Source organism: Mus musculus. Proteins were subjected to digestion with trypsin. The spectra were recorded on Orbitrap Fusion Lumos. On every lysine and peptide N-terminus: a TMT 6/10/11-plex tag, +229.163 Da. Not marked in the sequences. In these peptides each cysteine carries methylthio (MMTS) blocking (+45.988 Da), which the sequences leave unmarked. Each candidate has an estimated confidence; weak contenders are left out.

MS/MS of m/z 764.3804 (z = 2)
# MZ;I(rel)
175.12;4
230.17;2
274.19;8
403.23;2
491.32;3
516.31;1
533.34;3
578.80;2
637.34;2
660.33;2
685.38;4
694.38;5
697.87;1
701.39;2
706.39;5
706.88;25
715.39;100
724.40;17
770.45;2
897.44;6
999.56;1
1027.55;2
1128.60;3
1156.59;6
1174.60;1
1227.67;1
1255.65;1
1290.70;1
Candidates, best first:
1) FRPAS(+79.97)AGEEVR	confident, 99%
PTMs: phosphorylation on S5
Chemical formula: C60[13C]4H104N18[15N]O22P
Calculated mass: 1526.7445 Da
Error: +1.1 ppm
Share of listed intensity explained: 67%
Bond coverage: 5 of 10
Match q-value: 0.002
Assignments:
y1 +R 175.12
y2 +V 274.19
y3 +E 403.23
y6 +AGE 660.33
b2 +FR 533.34
y9-H3PO4 897.44
b2-NH3 516.31
b5-H3PO4 770.45
b8-H3PO4 1027.55
b9-H3PO4 1156.59
b9-H3PO4++ 578.80
b10-H3PO4 1255.65
p-H3PO4++ 715.39
cleaved tag 230.17